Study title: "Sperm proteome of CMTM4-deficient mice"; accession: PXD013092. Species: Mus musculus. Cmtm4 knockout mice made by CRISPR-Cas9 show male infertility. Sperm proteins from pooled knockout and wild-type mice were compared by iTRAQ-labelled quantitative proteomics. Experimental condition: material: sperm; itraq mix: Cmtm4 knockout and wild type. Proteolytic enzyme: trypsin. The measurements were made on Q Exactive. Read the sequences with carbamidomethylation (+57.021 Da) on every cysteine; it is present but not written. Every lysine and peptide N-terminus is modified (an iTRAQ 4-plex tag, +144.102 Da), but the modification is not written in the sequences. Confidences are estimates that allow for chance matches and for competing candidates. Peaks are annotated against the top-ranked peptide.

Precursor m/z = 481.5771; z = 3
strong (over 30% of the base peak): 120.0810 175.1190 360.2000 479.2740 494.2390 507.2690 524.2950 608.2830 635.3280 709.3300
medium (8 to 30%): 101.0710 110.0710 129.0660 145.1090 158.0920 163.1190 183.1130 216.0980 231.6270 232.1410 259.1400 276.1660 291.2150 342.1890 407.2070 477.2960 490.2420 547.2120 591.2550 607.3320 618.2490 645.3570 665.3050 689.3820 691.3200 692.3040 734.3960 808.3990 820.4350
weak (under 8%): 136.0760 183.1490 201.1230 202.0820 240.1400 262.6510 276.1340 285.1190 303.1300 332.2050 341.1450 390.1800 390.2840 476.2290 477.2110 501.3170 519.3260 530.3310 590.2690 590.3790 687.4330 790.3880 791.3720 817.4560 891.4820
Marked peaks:
- y1, 175.1190
- y2, 276.1660
- y3, 407.2070
- y4, 494.2390
- y5, 608.2830
- y6, 709.3300
- y7, 808.3990
- b1, 232.1410
- b2, 360.2000
- b3, 507.2690
- b4, 635.3280
- b5, 734.3960
- y1-NH3, 158.0920
- y2-NH3, 259.1400
- y3-NH3, 390.1800
- y4-H2O, 476.2290
- y4-NH3, 477.2110
- y5-H2O, 590.2690
- y5-NH3, 591.2550
- y6-H2O, 691.3200
- y6-NH3, 692.3040
- y7-H2O, 790.3880
- y7-NH3, 791.3720
- b2-H2O, 342.1890
- b3-NH3, 490.2420
- a2, 332.2050
- a3, 479.2740
- a4, 607.3320
- int VT-H2O, 183.1130
- int VT, 201.1230
- int NS, 202.0820
- int TN, 216.0980
- int QF, 276.1340
- int TNS-H2O, 285.1190
- int TNS, 303.1300
- immonium Q, 101.0710
- immonium F, 120.0810
- whole tag, 145.1090
Likeliest peptide: SQFQVTNSMTR (99%)
Modified residues: only the fixed ones; Elemental formula: C57[13C]3H99N18[15N]O20S; Matched intensity: 76%; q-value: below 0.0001; Protein: Epididymal-specific lipocalin-12 (Lcn12, Q6JVL5)